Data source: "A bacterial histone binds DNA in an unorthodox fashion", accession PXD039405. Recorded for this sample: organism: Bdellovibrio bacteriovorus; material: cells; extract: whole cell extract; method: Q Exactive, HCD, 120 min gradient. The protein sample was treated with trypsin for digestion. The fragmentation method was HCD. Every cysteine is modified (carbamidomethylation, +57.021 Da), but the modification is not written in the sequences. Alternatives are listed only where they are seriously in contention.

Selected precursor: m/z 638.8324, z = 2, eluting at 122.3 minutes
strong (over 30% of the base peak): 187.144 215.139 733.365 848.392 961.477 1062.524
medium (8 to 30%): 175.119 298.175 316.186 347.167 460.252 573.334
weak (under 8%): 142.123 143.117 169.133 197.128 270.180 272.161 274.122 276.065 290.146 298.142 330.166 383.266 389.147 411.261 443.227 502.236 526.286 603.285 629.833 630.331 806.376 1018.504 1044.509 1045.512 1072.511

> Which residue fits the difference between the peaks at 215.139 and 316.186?
A residue mass of 101.048, that of threonine (T), matches the observed gap of 101.047.

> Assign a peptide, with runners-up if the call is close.
TLTLDCLIGDR
Reliability: 99%

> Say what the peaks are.
175.119 y_1; 187.144 a_2; 197.128 b_2-H2O; 215.139 b_2; 274.122 int CL; 276.065 int DC; 290.146 y_2; 298.175 b_3-H2O; 316.186 b_3; 330.166 int TLD; 347.167 y_3; 389.147 int LDC; 411.261 b_4-H2O; 443.227 y_4-NH3; 460.252 y_4; 502.236 int LDCL; 526.286 b_5-H2O; 573.334 y_5; 733.365 y_6; 848.392 y_7; 961.477 y_8; 1044.509 y_9-H2O; 1045.512 y_9-H2O isotope; 1062.524 y_9